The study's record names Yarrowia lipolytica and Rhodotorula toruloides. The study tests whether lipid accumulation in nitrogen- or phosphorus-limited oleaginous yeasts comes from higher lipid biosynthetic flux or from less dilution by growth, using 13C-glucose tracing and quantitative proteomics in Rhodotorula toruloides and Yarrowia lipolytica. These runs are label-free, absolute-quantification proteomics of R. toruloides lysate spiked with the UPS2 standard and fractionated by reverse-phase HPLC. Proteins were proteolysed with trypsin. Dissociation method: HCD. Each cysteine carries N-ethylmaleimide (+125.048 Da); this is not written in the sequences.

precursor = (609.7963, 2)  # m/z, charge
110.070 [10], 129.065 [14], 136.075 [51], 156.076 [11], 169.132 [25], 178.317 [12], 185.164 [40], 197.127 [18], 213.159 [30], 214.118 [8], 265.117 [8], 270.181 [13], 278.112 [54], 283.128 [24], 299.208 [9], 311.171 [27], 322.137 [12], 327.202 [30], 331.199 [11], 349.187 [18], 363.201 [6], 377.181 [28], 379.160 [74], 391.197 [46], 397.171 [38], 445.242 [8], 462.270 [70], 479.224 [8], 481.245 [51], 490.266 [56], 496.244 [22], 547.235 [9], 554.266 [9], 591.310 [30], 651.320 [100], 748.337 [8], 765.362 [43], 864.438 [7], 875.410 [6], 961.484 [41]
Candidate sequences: {"GAEPVNPGNNLH": "very strong, 99%"}
Modified residues: none | Formula: C51H79N17O18 | Monoisotopic mass: 1217.5789 Da | Share of listed intensity explained: 30% | Order not shown by the fragments: G1-A2, G8-L11
Assignments:
110.070 [10] [H immonium], 129.065 [14] [b2], 136.075 [51] [?], 156.076 [11] [y1], 169.132 [25] [?], 178.317 [12] [?], 185.164 [40] [?], 197.127 [18] [?], 213.159 [30] [?], 214.118 [8] [?], 265.117 [8] [?], 270.181 [13] [?], 278.112 [54] [?], 283.128 [24] [?], 299.208 [9] [?], 311.171 [27] [int PVN], 322.137 [12] [?], 327.202 [30] [?], 331.199 [11] [?], 349.187 [18] [?], 363.201 [6] [?], 377.181 [28] [?], 379.160 [74] [?], 391.197 [46] [?], 397.171 [38] [?], 445.242 [8] [?], 462.270 [70] [?], 479.224 [8] [?], 481.245 [51] [y9++], 490.266 [56] [?], 496.244 [22] [?], 547.235 [9] [?], 554.266 [9] [y5], 591.310 [30] [?], 651.320 [100] [y6], 748.337 [8] [y7-NH3], 765.362 [43] [y7], 864.438 [7] [y8], 875.410 [6] [?], 961.484 [41] [y9]